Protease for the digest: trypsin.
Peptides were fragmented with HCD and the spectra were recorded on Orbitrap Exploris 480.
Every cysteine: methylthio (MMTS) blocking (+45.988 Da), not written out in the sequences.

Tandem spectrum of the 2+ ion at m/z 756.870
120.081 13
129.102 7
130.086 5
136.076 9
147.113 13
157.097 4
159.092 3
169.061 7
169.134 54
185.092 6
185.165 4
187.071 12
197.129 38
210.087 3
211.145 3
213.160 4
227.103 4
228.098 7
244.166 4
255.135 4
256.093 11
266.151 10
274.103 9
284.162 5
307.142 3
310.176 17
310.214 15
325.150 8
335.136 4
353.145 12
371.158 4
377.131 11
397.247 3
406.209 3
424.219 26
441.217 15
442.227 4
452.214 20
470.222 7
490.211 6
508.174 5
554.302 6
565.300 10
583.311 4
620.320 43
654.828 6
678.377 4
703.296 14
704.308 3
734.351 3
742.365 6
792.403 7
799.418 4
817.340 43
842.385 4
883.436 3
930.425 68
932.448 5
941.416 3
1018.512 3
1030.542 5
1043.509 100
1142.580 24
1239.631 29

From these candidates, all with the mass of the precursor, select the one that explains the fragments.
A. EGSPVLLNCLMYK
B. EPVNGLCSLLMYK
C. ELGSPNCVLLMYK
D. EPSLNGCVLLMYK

Option A: EGSPVLLNCLMYK.

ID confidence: 99%
Interpreted peaks: y(8) = 1043.509, y(7) = 930.425, internal PV-CO = 169.134, y(10)(2+) = 620.320, y(6) = 817.340, internal PV = 197.129, y(10) = 1239.631, y(9) = 1142.580, b(5)-H2O = 452.214, y(2) = 310.176, y(3) = 441.217, internal PVL = 310.214, y(5) = 703.296, y(1) = 147.113, b(4)-H2O = 353.145, b(2) = 187.071, b(3)-H2O = 256.093, internal LNC = 377.131, internal SPV-H2O = 266.151, b(6)-H2O = 565.300, b(3) = 274.103, imm(Y) = 136.076, b(5) = 470.222, b(2)-H2O = 169.061, y(1)-H2O = 129.102, y(11)-H2O(2+) = 654.828, y(4) = 554.302, internal SP = 185.092, y(1)-NH3 = 130.086, internal SPV = 284.162, internal NCLM = 508.174, a(5) = 442.227, internal SP-CO = 157.097, b(6) = 583.311, b(7)-H2O = 678.377, internal VL = 213.160, internal VL-CO = 185.165, b(4) = 371.158, internal SPVL = 397.247, b(9)-H2O = 941.416